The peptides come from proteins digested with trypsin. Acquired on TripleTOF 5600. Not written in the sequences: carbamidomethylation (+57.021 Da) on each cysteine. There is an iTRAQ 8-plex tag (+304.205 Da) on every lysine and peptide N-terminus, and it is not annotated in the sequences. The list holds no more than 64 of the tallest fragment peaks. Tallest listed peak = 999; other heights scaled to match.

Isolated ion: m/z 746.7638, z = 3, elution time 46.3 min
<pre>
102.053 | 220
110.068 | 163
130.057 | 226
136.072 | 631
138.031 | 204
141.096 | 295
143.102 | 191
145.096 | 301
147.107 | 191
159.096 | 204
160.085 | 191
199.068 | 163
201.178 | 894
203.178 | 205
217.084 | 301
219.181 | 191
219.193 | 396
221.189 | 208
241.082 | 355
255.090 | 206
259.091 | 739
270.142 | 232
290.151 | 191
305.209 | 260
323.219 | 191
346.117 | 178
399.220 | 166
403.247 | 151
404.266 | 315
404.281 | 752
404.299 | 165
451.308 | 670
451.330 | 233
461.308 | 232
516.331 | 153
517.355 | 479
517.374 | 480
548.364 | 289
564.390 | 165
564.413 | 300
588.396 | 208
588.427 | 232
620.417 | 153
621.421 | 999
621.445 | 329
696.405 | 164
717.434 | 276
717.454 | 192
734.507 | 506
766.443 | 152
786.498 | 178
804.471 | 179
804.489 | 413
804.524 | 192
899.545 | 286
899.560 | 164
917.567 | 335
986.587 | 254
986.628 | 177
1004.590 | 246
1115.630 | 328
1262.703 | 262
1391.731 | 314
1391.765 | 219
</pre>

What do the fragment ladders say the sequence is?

A precursor at m/z 746.7638 with charge 3+ means a neutral mass of 2237.270 Da.

Take water plus a proton (19.018) as the start and read the y series from the C-terminus:
y2 564.413: +545.395 = tentatively K(+304.21) + L/I, order unknown
y3 621.421: +57.008 = G
y4 734.507: +113.086 = L/I
From the final y ion to the whole peptide (MH+): 1503.77 = a stretch that the mass alone does not identify

Starting from a proton (1.007), the b series reads from the N-terminus:
b1 404.281: +403.274 = V with the terminal +304.21
b2 517.374: +113.093 = L/I
b3 588.396: +71.022 = A
b4 717.454: +129.058 = E
b5 804.471: +87.017 = S
b6 917.567: +113.096 = L/I
b7 1004.590: +87.023 = S
b? 1391.731: +387.141 = a stretch that the mass alone does not identify

Across the two ladders, b 1391.731 to the complement of y 734.507: 113.05 = L/I

So far the sequence reads VLAESLS<gap 387.141>LLG<gap 545.395>, with masses in place of the unread parts. Mass does not tell L from I, so L stands for either.

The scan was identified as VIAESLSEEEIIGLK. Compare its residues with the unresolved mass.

The gap of 387.141 is EEE, calculated 387.128.
The gap of 545.395 is LK[+304.2054], calculated 545.384.
Its calculated mass is 2237.298 Da, and the precursor gives 2237.270.

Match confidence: 99%
Assignments:
  404.281 b1
  517.374 b2
  564.413 y2
  588.396 b3
  621.421 y3
  717.454 b4
  734.507 y4
  804.471 b5
  899.545 b6-H2O
  917.567 b6
  986.587 b7-H2O
  1004.590 b7
  1115.630 b8-H2O
  1391.731 b10